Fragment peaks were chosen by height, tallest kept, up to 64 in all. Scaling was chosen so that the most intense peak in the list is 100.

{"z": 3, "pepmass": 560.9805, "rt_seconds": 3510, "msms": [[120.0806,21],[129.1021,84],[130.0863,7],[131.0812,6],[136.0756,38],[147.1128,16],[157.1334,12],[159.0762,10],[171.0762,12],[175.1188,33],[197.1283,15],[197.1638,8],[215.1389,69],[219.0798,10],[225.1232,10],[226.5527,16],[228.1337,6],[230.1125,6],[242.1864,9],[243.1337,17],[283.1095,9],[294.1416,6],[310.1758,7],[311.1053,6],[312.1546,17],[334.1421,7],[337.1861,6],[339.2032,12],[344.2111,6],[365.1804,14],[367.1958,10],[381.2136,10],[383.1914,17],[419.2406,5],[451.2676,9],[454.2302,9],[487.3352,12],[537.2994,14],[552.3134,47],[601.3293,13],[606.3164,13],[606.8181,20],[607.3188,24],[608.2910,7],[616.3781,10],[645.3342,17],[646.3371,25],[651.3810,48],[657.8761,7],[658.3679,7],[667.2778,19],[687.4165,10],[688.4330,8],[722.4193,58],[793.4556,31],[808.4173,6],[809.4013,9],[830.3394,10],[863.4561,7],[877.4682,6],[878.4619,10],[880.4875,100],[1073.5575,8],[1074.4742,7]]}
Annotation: y1 at 175.1188; a4 at 339.2032; y6 2+ at 344.2111; b4 at 367.1958; y4 at 487.3352; y11 2+ at 601.3293; y5 at 616.3781; y12 2+ at 657.8761; y6 at 687.4165; y10 at 1073.5575
Rank 1: (pyro)-QAAILKAEGEAEAIKR
Certainty: 0.90
Other contenders: none in contention
Mods: cyclisation to pyroglutamate on the N-terminus
Chemical formula: C73H125N21O24
Theoretical neutral mass: 1679.9206 Da
Bond coverage: 7 of 15
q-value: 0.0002
Protein's organism: Fervidobacterium pennivorans
Precursor neutral mass: 1679.920 Da
Order taken from the database: Q1-I4, A7-E10, A13-K15
Further peaks fit a co-eluting peptide: ELSAAVTYLR [z=2] - b2 at 243.1337; y3 at 451.2676; y4 at 552.3134; y5 at 651.3810; y6 at 722.4193; y7 at 793.4556; y8 at 880.4875

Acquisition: This one is from Fervidobacterium pennivorans DSM 9078. Sample conditions: strain: DSM 9078; genome: CP003260. Digested with trypsin. These spectra were measured on Orbitrap Exploris 480.